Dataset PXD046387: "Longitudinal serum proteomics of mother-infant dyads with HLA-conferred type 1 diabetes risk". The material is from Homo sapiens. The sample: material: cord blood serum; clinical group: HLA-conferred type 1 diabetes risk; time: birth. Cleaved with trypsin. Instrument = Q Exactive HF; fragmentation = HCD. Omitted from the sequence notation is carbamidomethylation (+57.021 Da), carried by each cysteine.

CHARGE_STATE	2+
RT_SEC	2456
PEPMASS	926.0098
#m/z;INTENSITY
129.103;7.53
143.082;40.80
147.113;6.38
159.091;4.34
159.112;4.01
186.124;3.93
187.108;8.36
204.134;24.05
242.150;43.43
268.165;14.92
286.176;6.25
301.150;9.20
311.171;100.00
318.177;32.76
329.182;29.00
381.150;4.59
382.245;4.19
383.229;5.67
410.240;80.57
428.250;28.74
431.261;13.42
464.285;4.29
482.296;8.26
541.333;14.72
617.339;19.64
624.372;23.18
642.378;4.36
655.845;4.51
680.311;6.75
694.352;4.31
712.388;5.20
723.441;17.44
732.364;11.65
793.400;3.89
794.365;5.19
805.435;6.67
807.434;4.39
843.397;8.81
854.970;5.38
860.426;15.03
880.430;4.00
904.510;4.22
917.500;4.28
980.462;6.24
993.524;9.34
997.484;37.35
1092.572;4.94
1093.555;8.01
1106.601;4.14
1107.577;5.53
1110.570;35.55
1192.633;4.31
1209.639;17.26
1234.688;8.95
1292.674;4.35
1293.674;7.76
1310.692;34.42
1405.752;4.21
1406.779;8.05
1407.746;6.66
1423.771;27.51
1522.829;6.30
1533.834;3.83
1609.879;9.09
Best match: (carb)-VVSVLTVLHQDWLNGK
Confidence: fairly high, 90%
PTMs: carbamylation on the N-terminus
Bonds covered: 15 of 15
Precursor neutral mass: 1850.005 Da
Order not shown by the fragments: none
Annotated peaks:
y1	147.113
y2	204.134
y3	318.177
y4	431.261
y5	617.339
y6	732.364
y7	860.426
y8	997.484
y9	1110.570
y10	1209.639
y11	1310.692
y11(2+)	655.845
y12	1423.771
y12(2+)	712.388
y13	1522.829
y14	1609.879
y14(2+)	805.435
y15(2+)	854.970
b1	143.082
b2	242.150
b3	329.182
b4	428.250
b5	541.333
b6	642.378
b11	1234.688
b13	1533.834
y1-H2O	129.103
y2-H2O	186.124
y2-NH3	187.108
y3-NH3	301.150
y7-NH3	843.397
y8-NH3	980.462
y11-H2O	1292.674
y12-H2O	1405.752
b3-H2O	311.171
b4-H2O	410.240
b6-H2O	624.372
b7-H2O	723.441
precursor-NH3(2+)	917.500
int VSV-H2O	268.165
int VSV	286.176
int HQD	381.150
Imm-W	159.091